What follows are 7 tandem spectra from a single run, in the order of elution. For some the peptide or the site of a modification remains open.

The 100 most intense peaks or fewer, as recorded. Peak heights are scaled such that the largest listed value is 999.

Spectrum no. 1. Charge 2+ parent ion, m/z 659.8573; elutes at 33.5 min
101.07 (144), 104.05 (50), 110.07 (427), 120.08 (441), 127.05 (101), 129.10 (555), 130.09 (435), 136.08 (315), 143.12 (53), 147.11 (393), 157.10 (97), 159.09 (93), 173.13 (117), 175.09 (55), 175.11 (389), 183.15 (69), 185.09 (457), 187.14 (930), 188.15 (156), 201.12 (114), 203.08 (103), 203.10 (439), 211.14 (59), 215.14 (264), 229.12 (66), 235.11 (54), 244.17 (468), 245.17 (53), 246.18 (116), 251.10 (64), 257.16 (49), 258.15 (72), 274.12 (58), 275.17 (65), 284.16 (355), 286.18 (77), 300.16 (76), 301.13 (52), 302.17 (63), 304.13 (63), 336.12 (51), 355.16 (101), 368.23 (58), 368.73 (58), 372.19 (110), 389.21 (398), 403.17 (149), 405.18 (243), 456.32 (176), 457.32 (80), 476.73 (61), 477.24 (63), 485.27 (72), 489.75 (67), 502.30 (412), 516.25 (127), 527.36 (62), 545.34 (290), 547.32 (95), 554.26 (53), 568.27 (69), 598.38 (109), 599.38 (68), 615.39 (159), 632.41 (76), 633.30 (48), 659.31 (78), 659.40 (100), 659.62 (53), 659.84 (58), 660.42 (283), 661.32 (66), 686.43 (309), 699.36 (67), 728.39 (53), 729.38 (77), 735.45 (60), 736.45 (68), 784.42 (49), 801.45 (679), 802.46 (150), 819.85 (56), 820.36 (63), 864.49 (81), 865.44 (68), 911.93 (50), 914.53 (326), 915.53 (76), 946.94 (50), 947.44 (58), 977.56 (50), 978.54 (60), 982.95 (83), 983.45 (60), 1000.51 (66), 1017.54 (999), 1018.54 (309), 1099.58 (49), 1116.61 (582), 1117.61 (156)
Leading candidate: TTVCIDAILNQK (high)
Fragment ions:
mz,ion
147.11,y1
275.17,y2
389.21,y3
502.30,y4
686.43,y6
801.45,y7
914.53,y8
1017.54,y9
1116.61,y10
203.10,b2
302.17,b3
405.18,b4
633.30,b6
129.10,y1-H2O
130.09,y1-NH3
257.16,y2-H2O
258.15,y2-NH3
372.19,y3-NH3
485.27,y4-NH3
784.42,y7-NH3
1000.51,y9-NH3
1099.58,y10-NH3
185.09,b2-H2O
284.16,b3-H2O
175.11,a2
173.13,int TV-CO
201.12,int TV
229.12,int ID
300.16,int IDA
304.13,int TVC
403.17,int CIDA
101.07,immonium Q
915.53,y8 13C
1018.54,y9 13C
1117.61,y10 13C

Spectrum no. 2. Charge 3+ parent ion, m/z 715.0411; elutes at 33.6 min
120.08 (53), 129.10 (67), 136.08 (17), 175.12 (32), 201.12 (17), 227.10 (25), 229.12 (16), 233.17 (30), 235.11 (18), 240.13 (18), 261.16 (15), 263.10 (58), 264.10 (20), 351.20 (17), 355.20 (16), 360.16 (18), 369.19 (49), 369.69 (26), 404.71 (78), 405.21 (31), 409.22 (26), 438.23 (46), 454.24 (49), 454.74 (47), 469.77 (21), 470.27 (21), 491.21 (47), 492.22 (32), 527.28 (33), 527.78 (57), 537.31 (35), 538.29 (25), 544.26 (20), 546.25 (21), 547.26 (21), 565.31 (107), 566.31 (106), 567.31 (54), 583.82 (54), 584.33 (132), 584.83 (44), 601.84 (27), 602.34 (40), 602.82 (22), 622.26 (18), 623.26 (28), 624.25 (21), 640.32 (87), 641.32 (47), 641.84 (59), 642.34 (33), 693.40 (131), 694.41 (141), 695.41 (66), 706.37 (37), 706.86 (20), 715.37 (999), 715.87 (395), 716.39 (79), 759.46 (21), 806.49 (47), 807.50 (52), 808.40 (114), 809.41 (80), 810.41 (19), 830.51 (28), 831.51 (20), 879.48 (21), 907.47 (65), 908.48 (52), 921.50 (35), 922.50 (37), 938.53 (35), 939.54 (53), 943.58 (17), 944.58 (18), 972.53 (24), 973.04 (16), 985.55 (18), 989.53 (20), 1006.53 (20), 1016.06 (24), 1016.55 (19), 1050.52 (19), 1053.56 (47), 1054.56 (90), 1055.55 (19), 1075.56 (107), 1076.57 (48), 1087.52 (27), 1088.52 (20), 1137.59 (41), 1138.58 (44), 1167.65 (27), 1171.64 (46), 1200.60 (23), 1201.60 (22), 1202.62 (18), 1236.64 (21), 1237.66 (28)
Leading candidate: ARNPSNPAVVSEIDGVVSFGK (high)
Fragment ions:
mz,ion
351.20,y3
438.23,y4
537.31,y5
693.40,y7
921.50,y9
1137.59,y11
1236.64,y12
809.41,y16++
640.32,b6
369.19,b7++
808.40,b8
404.71,b8++
907.47,b9
454.24,b9++
1006.53,b10
129.10,y1-H2O
989.53,b10-NH3
1075.56,b11-H2O
538.29,b11-H2O++
879.48,a9
120.08,immonium F
369.69,b7++ 13C
405.21,b8++ 13C
454.74,b9++ 13C
641.32,b6 13C
908.48,b9 13C
922.50,y9 13C
1076.57,b11-H2O 13C
1138.58,y11 13C

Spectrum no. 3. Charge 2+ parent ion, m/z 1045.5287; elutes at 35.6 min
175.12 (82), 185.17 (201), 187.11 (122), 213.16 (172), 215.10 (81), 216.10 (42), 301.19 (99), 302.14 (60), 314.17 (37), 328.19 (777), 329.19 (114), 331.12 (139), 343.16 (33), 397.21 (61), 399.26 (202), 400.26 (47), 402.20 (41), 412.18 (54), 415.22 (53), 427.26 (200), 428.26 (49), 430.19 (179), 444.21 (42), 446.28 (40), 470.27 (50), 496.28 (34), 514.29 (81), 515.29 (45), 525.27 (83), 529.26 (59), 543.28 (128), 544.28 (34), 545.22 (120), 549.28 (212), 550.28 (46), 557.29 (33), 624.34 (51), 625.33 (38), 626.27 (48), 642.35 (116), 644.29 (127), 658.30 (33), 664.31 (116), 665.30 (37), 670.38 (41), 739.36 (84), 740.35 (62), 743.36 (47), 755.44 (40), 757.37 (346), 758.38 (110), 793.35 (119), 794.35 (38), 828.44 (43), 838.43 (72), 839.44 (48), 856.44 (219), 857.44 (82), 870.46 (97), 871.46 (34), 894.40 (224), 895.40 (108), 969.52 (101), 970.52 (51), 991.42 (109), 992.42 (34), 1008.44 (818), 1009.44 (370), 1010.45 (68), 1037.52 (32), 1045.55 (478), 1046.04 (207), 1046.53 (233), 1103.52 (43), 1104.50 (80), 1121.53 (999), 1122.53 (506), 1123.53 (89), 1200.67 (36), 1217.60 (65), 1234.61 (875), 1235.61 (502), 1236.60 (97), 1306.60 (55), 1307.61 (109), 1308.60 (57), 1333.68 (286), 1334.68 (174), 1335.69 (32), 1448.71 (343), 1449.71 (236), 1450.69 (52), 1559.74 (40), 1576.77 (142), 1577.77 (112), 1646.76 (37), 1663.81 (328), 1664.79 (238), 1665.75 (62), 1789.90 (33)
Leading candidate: LVDVSQDVIINTEDCGTLR (high)
Fragment ions:
mz,ion
175.12,y1
549.28,y5
664.31,y6
793.35,y7
894.40,y8
1008.44,y9
1121.53,y10
1234.61,y11
1333.68,y12
1448.71,y13
1576.77,y14
1663.81,y15
213.16,b2
328.19,b3
427.26,b4
514.29,b5
642.35,b6
757.37,b7
856.44,b8
969.52,b9
991.42,y9-NH3
1103.52,y10-H2O
1104.50,y10-NH3
1559.74,y14-NH3
496.28,b5-H2O
624.34,b6-H2O
739.36,b7-H2O
740.35,b7-NH3
838.43,b8-H2O
185.17,a2
399.26,a4
828.44,a8
187.11,int VS
215.10,int VD
216.10,int SQ
302.14,int DVS
314.17,int VDV
331.12,int SQD
343.16,int QDV
430.19,int DVSQ
329.19,b3 13C
400.26,a4 13C
428.26,b4 13C
515.29,b5 13C
550.28,y5 13C
758.38,b7 13C
794.35,y7 13C
839.44,b8-H2O 13C
857.44,b8 13C
895.40,y8 13C
970.52,b9 13C
992.42,y9-NH3 13C
1009.44,y9 13C
1010.45,y9 13C2
1122.53,y10 13C
1123.53,y10 13C2
1235.61,y11 13C
1334.68,y12 13C
1335.69,y12 13C2
1449.71,y13 13C
1577.77,y14 13C

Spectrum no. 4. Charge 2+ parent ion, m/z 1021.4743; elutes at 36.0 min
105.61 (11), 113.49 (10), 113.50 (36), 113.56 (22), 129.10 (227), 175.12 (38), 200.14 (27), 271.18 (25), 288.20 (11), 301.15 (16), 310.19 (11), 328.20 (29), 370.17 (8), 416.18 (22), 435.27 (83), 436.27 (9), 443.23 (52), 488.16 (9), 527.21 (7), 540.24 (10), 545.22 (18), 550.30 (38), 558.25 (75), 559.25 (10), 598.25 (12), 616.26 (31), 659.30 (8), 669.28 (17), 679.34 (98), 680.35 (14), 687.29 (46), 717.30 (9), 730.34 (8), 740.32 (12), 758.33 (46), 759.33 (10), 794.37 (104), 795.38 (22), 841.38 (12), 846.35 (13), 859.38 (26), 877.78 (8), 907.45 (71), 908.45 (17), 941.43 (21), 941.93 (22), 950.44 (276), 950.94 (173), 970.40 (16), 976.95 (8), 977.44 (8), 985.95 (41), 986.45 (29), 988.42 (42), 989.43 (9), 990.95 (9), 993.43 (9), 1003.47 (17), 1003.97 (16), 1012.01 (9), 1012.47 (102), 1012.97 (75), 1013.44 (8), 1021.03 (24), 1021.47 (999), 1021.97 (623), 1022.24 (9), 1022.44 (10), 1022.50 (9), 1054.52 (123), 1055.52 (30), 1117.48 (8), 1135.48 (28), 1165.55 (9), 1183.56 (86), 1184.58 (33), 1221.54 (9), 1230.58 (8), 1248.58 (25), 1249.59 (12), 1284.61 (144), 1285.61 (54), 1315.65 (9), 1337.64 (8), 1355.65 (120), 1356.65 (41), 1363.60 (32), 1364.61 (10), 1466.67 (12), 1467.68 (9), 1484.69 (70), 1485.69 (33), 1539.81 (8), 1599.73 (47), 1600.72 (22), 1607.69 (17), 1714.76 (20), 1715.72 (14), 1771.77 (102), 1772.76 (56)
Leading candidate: AAKGDDEATEFIDEDFLR (very high)
Fragment ions:
mz,ion
175.12,y1
288.20,y2
435.27,y3
550.30,y4
679.34,y5
794.37,y6
907.45,y7
1054.52,y8
1183.56,y9
1284.61,y10
1355.65,y11
1484.69,y12
1599.73,y13
1714.76,y14
1771.77,y15
950.44,y16++
985.95,y17++
271.18,b3
328.20,b4
443.23,b5
558.25,b6
687.29,b7
758.33,b8
859.38,b9
988.42,b10
1135.48,b11
1248.58,b12
1363.60,b13
1165.55,y9-H2O
1337.64,y11-H2O
1466.67,y12-H2O
941.43,y16-H2O++
976.95,y17-H2O++
977.44,y17-NH3++
310.19,b4-H2O
540.24,b6-H2O
669.28,b7-H2O
740.32,b8-H2O
841.38,b9-H2O
970.40,b10-H2O
1117.48,b11-H2O
1230.58,b12-H2O
659.30,a7
730.34,a8
1012.47,precursor-H2O++
1021.47,precursor++
200.14,int AK
301.15,int KGD
416.18,int KGDD
436.27,y3 13C
559.25,b6 13C
680.35,y5 13C
759.33,b8 13C
795.38,y6 13C
908.45,y7 13C
941.93,y16-H2O++ 13C
950.94,y16++ 13C
986.45,y17++ 13C
989.43,b10 13C
1012.97,precursor-H2O++ 13C
1021.97,precursor++ 13C
1055.52,y8 13C
1184.58,y9 13C
1249.59,b12 13C
1285.61,y10 13C
1356.65,y11 13C
1364.61,b13 13C
1467.68,y12-H2O 13C
1485.69,y12 13C
1600.72,y13 13C

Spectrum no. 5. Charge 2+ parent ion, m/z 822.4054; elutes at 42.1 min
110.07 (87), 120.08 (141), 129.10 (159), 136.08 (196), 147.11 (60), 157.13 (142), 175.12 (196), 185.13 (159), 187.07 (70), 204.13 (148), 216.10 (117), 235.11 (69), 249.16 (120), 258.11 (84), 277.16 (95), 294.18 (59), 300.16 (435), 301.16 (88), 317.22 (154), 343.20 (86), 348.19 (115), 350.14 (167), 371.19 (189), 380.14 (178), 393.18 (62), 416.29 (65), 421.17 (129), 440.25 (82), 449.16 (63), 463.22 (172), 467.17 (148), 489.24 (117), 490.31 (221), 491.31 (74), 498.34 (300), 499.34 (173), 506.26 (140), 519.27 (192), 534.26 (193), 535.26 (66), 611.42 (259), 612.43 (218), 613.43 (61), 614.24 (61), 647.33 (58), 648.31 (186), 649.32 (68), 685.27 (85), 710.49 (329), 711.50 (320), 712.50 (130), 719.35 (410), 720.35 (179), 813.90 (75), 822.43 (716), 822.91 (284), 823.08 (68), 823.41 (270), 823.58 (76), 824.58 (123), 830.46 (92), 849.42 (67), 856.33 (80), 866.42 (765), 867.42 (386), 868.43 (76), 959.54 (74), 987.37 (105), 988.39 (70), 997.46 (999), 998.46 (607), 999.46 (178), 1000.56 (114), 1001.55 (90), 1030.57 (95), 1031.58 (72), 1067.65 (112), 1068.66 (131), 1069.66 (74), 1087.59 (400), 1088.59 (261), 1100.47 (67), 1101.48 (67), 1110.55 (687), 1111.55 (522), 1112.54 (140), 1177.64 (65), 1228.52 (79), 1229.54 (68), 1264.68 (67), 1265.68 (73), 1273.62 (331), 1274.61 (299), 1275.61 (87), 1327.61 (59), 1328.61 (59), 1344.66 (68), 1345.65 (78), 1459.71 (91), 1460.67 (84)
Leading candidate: Q(-17.03)MHSFAGNMLQVLGK (moderate)
Fragment ions:
mz,ion
147.11,y1
204.13,y2
317.22,y3
416.29,y4
959.54,y9
1030.57,y10
1177.64,y11
1264.68,y12
380.14,b3
467.17,b4
614.24,b5
685.27,b6
856.33,b8
987.37,b9
1100.47,b10
1228.52,b11
1327.61,b12
129.10,y1-H2O
449.16,b4-H2O
813.90,precursor-NH3++
110.07,immonium H
120.08,immonium F
1031.58,y10 13C
1101.48,b10 13C
1265.68,y12 13C
1328.61,b12 13C

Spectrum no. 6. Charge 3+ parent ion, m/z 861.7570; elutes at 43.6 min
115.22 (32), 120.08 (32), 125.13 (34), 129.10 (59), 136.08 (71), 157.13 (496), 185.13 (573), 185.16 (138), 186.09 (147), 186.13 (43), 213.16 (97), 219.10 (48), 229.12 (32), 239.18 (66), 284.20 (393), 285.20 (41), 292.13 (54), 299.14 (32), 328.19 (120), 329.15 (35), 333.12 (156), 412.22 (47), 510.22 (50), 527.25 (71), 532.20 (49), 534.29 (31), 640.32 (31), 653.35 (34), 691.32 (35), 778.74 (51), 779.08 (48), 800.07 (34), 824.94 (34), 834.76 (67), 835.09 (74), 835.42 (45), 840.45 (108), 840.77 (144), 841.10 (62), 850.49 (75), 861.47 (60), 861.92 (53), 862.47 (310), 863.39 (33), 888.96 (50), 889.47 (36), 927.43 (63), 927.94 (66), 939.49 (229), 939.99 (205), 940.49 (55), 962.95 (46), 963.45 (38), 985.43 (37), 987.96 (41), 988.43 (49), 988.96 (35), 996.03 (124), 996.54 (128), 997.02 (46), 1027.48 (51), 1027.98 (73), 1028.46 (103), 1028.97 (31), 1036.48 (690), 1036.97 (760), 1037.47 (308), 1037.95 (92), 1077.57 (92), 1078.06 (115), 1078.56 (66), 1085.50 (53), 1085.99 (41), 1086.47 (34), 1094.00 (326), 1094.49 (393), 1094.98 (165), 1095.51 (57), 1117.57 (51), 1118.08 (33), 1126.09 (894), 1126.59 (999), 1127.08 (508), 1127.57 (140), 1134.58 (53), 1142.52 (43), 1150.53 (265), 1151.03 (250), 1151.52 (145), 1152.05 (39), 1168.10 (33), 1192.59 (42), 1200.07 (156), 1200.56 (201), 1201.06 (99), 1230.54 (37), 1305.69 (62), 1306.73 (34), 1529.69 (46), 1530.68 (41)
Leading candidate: AIVIDPSNLMADINKENNVYQAE, carrying a sodium ion in place of a proton (+21.982 Da) at an undetermined site (high)
Fragment ions:
mz,ion
219.10,y2
510.22,y4
1230.54,y10
1529.69,y13
1036.48,y18++
1094.00,y19++
1150.53,y20++
1200.07,y21++
185.13,b2
284.20,b3
987.96,b18++
329.15,y3-H2O
1027.48,y18-H2O++
1027.98,y18-NH3++
157.13,a2
213.16,int IV
229.12,int ID
292.13,int YQ
299.14,int PSN
328.19,int VID
412.22,int PSNL
136.08,immonium Y
186.13,b2 13C
285.20,b3 13C
1036.97,y18++ 13C
1037.47,y18++ 13C2
1151.03,y20++ 13C
1151.52,y20++ 13C2
1530.68,y13 13C

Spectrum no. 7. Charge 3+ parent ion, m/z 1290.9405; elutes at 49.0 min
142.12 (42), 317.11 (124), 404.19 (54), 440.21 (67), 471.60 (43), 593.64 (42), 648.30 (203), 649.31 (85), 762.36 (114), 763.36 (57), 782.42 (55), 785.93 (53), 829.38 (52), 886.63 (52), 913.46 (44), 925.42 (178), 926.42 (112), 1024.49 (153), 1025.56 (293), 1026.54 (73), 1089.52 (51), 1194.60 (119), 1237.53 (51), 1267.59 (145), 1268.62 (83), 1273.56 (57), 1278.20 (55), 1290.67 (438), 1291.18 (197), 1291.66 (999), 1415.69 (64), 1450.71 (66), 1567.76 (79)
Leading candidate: SNDIVENGTDEATAGINASANLFDGAQGLVYNPFGGDR at M+1 (high)
Fragment ions:
mz,ion
404.19,y4
648.30,y6
762.36,y7
925.42,y8
1024.49,y9
1194.60,y11
1450.71,y14
913.46,y17++
317.11,b3
829.38,b8
763.36,y7 13C
926.42,y8 13C

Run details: Species in the dataset: Cellulophaga lytica and Pseudosulfitobacter pseudonitzschiae. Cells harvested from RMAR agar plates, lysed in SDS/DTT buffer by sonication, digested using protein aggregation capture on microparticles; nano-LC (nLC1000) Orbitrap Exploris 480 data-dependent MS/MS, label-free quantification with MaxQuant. Conditions of this sample: material: cells from agar colonies; medium: RMAR agar (1.2% agar). The proteins were cleaved with trypsin. Fragmentation was carried out by HCD, with Orbitrap Exploris 480 as the instrument.